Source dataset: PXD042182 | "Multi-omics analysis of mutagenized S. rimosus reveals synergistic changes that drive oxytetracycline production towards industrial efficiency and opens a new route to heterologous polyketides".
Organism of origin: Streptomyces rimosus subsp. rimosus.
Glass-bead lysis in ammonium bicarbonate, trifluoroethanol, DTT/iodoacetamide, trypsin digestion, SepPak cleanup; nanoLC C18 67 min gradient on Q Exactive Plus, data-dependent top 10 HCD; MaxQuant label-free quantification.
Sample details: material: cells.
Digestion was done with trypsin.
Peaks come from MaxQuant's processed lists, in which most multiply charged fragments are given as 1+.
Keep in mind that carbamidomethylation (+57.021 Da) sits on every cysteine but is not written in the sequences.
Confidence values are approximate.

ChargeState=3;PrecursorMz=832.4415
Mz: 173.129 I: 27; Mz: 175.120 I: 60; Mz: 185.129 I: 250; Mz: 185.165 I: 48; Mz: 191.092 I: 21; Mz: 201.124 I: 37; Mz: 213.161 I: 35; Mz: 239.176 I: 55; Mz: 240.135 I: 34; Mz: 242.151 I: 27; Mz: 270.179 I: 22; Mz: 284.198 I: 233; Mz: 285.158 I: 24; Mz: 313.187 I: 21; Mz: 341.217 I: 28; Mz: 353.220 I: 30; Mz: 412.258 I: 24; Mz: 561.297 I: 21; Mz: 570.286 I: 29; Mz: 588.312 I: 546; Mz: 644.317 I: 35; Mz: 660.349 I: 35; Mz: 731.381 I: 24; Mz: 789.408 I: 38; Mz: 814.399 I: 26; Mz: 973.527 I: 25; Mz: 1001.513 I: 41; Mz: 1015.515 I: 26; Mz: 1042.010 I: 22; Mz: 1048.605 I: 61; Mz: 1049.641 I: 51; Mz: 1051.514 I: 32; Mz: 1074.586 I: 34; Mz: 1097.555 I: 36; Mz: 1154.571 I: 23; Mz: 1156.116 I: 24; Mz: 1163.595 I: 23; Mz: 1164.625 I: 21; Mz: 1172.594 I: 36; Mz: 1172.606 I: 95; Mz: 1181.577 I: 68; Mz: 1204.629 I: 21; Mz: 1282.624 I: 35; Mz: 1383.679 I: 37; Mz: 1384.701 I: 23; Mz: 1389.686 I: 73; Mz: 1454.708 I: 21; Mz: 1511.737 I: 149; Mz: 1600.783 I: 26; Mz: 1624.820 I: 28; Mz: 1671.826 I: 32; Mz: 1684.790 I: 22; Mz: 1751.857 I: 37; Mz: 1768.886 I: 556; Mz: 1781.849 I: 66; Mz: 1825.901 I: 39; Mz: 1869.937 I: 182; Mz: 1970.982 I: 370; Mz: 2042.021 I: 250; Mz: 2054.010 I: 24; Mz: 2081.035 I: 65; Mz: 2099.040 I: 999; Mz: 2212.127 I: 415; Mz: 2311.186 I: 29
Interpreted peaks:
m/z 175.12: y1
m/z 588.31: y6
m/z 1172.61: y11
m/z 644.32: y12(2+)
m/z 1671.83: y16
m/z 1768.89: y17
m/z 1869.94: y18
m/z 1970.98: y19
m/z 2042.02: y20
m/z 2099.04: y21
m/z 2212.13: y22
m/z 2311.19: y23
m/z 185.13: b2
m/z 284.20: b3
m/z 1511.74: y14-H2O
m/z 1751.86: y17-NH3
m/z 2081.04: y21-H2O
m/z 1097.56: y22-H2O(2+)
m/z 185.17: internal VL-CO
m/z 213.16: internal VL
m/z 240.14: internal PAA
m/z 242.15: internal LGA
m/z 341.22: internal AVLG
m/z 353.22: internal PAAI
Best candidate: LAVLGATTPAAIEDELARDPSATGR (very strong, 99%)
Elemental formula: C106H179N31O38
Calculated monoisotopic mass: 2494.3027 Da
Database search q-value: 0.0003
Taxon: Streptomyces rimosus
Neutral mass: 2494.303 Da